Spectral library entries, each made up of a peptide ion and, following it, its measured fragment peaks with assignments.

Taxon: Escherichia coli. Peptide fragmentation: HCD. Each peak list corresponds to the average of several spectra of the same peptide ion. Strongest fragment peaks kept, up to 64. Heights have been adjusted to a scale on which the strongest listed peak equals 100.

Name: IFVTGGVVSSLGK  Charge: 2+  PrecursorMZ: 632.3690
120.0811 | 98% "imm F"
129.0660 | 15%
129.1026 | 40% "y1-H2O"
130.0654 | 18%
130.0864 | 18% "y1-NH3"
136.0759 | 33%
143.1182 | 25%
147.1128 | 27% "y1"
157.1338 | 10%
158.0928 | 10%
159.0919 | 28%
169.0973 | 12%
169.1337 | 11%
170.0602 | 11%
171.1130 | 36%
173.0923 | 13%
173.1289 | 13%
175.1193 | 34%
183.1130 | 11%
186.0881 | 12%
186.1242 | 12% "y2-H2O"
187.1442 | 10%
197.1288 | 11%
204.1347 | 12% "y2"
215.1395 | 9%
217.0821 | 26%
217.1366 | 28%
219.1497 | 11%
228.1347 | 14%
233.1650 | 100% "a2"
240.0983 | 10%
242.1504 | 11%
243.1099 | 9%
244.1658 | 10%
245.0770 | 40%
245.1307 | 9%
261.1598 | 80% "b2"
270.1456 | 16%
272.1729 | 23%
282.1811 | 11%
311.1716 | 10%
347.1925 | 14%
368.1520 | 11%
374.1198 | 20%
390.2096 | 9%
404.2514 | 13% "y4"
462.2195 | 23%
487.2294 | 9%
491.2831 | 25% "y5"
504.2523 | 27%
590.3539 | 20% "y6"
619.2799 | 22%
646.2836 | 14%
664.2949 | 9%
690.3171 | 43%
747.3426 | 9%
777.3797 | 9%
789.3885 | 12%
790.4469 | 24%
803.4612 | 26% "y9"
837.4435 | 16%
903.4288 | 14%
904.5166 | 45% "y10"
1003.5796 | 33% "y11"
Estimated confidence: high

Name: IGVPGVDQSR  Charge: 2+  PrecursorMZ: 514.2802
72.0814 | 100% "imm V"
74.0607 | 5%
84.0449 | 13% "imm Q-NH3"
84.0813 | 10%
86.0970 | 91% "imm L/I"
87.0558 | 4%
88.0398 | 4% "imm D"
101.0713 | 8% "imm Q"
102.0553 | 15%
110.0716 | 22%
115.0868 | 4%
120.0809 | 28%
124.5013 | 11%
124.5155 | 5%
124.5227 | 7%
124.5447 | 7%
127.0867 | 4% "PG-CO internal"
129.1023 | 13%
130.0863 | 5%
136.0756 | 44%
143.1178 | 7% "a2"
147.1127 | 11%
155.0814 | 18% "PG internal"
157.1335 | 15%
169.1334 | 9% "VP-CO internal"
171.1126 | 32% "b2"
173.0920 | 4%
173.1285 | 3%
175.1189 | 17% "y1"
183.1491 | 6%
185.1284 | 14%
197.1284 | 6% "VP internal"
201.0868 | 9%
211.1440 | 4%
215.1389 | 5%
225.1596 | 7%
226.1183 | 5%
226.1546 | 4%
228.1340 | 5%
241.0817 | 5%
243.1337 | 11%
244.0927 | 7% "DQ internal"
244.1656 | 16%
256.1652 | 4%
259.0922 | 9%
270.1809 | 6% "b3"
272.1235 | 11% "GVD internal"
301.7809 | 11%
312.1186 | 21%
314.1702 | 5%
330.1290 | 18%
369.1763 | 6% "PGVD internal"
372.1761 | 5%
373.2233 | 4%
379.6927 | 51% "y7^2"
385.2551 | 5%
386.2585 | 10%
390.2089 | 16% "y3"
401.1661 | 5%
443.2131 | 5%
505.2359 | 11% "y4"
604.3042 | 9% "y5"
661.3256 | 31% "y6"
758.3786 | 53% "y7"
Estimated confidence: high